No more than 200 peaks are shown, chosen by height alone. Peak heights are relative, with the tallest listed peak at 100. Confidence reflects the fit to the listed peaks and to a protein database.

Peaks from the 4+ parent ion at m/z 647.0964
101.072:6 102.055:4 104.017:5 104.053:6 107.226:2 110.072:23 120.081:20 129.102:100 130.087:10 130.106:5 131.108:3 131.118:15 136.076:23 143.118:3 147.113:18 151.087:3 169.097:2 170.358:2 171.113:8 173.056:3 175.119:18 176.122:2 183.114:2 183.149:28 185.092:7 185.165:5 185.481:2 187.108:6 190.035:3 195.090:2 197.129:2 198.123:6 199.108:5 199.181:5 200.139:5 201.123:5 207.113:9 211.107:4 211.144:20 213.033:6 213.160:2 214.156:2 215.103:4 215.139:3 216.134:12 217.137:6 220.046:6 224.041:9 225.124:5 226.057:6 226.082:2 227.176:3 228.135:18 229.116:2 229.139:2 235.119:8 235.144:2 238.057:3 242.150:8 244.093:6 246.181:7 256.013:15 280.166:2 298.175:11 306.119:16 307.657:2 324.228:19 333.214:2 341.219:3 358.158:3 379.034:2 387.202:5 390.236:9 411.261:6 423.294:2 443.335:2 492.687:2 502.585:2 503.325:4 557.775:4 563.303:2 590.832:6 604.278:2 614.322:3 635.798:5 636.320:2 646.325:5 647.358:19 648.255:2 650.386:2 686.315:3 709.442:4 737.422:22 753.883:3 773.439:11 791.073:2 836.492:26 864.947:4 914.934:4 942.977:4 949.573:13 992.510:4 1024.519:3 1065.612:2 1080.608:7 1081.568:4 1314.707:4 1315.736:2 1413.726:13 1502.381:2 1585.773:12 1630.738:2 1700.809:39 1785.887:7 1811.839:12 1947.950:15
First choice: KSPILVYGHM[Oxidation]EPHMIVSFLGSVK (firm, 98%)
Mods: oxidation on M10; Precursor error: +0.7 ppm; Bond coverage: 13 of 22; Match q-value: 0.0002; Protein: D-alanine--D-alanyl carrier protein ligase (dltA, P39581); Taxon: Bacillus subtilis; Observed mass: 2584.356 Da
Peak assignments: 102.055 -> immonium E | 104.053 -> immonium M | 110.072 -> immonium H | 120.081 -> immonium F | 129.102 -> y1-H2O | 130.087 -> y1-NH3 | 130.106 -> y1-H2O iso1 | 136.076 -> immonium Y | 147.113 -> y1 | 187.108 -> y4-NH3++ | 198.123 -> b2-H2O | 199.108 -> b2-NH3 | 216.134 -> b2 | 246.181 -> y2 | 280.166 -> int(SPI-H2O) | 298.175 -> int(SPI) | 324.228 -> int(PIL) | 333.214 -> y3 | 390.236 -> y4 | 411.261 -> int(SPIL) | 423.294 -> int(PILV) | 502.585 -> b13+++ | 503.325 -> y5 | 563.303 -> b10-NH3++ | 636.320 -> b11++ | 650.386 -> y6 | 737.422 -> y7 | 836.492 -> y8 | 949.573 -> y9 | 1080.608 -> y10 | 1314.707 -> y12 | 1947.950 -> y17

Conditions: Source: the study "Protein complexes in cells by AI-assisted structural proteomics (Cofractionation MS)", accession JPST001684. The sample analysed here came from Bacillus subtilis subsp. subtilis str. 168. B. subtilis 168 cells crosslinked in cell with DSSO or untreated, lysed, native size-exclusion co-fractionation, trypsin digestion, C18 cleanup; label-free LC-MS/MS on Q Exactive HF with Ultimate 3000, 90 min gradient; MaxQuant peak lists. Sample details: strain: 168. Digestion: trypsin.